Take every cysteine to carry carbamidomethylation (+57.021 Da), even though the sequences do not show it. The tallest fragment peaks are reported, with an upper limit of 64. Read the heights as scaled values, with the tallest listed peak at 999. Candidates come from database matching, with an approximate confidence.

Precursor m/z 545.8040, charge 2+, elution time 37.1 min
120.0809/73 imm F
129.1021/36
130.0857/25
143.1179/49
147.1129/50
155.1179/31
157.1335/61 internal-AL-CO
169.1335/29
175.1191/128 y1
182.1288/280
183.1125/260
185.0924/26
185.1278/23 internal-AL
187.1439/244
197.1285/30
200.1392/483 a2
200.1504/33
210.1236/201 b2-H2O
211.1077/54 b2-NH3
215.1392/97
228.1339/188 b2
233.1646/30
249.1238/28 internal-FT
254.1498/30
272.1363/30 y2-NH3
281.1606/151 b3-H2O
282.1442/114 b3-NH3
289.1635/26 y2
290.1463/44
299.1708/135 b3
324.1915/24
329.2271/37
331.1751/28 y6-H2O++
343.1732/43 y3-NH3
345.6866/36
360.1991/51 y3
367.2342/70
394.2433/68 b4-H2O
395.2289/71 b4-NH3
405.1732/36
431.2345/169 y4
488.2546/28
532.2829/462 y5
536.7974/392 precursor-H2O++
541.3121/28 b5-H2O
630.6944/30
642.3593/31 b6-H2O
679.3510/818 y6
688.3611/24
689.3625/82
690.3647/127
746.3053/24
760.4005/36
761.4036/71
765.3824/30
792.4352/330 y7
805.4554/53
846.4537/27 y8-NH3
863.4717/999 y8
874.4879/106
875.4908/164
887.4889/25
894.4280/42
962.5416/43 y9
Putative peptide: QVALFTAANR
Conf.: firm, 99%
Modified residues: none
Theoretical neutral mass: 1089.5931 Da
Explained intensity: 69%
Backbone bonds with an ion: 9 of 9
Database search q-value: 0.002
Precursor neutral mass: 1089.593 Da

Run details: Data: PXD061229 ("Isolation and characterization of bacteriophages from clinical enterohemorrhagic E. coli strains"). The sample: organism: Escherichia phage; strain: phi315; material: CsCl-purified phage particles; shiga toxin gene: absent. Protease used: trypsin. Spectra were recorded on Orbitrap Fusion Lumos using HCD fragmentation.